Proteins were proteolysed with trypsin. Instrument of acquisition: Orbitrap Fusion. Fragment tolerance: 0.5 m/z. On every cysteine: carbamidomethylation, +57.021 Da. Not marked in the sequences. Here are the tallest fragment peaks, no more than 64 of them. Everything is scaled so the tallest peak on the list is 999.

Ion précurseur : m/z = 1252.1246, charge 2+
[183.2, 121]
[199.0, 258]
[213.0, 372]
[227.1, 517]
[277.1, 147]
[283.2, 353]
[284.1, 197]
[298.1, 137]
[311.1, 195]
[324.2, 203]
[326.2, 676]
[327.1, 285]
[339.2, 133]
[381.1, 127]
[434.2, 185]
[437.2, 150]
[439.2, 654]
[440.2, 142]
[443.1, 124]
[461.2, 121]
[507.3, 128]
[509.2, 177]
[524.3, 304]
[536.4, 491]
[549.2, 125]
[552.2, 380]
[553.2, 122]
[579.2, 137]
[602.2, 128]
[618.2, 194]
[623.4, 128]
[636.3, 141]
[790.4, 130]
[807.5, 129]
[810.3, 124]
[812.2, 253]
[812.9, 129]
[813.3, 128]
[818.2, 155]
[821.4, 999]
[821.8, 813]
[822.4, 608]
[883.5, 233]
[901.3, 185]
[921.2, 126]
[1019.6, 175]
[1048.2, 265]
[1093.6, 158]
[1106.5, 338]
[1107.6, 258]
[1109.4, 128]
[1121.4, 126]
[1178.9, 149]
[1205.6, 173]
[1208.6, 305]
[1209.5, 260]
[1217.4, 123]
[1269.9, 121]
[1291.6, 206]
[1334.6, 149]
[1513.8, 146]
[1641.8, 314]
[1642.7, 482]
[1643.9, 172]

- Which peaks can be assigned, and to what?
  434.2 -> y3 | 549.2 -> y4 | 790.4 -> y6 | 1019.6 -> y8 | 1106.5 -> y9 | 1205.6 -> y10 | 1334.6 -> y11 | 1641.8 -> y14 | 821.4 -> y14(2+) | 311.1 -> b2 | 283.2 -> a2 | 509.2 -> a4 | 1107.6 -> y9 isotope

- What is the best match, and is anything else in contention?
  YFPEPDIPPIEVSTQQLDTWK, 99%

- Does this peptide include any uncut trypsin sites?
  None present.

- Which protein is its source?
  Aspartyl/glutamyl-tRNA(Asn/Gln) amidotransferase subunit B (gatB, Q10XY9), residues 289 to 309.

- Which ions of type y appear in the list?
  y3, y4, y6, y8, y9, y10, y11 and y14.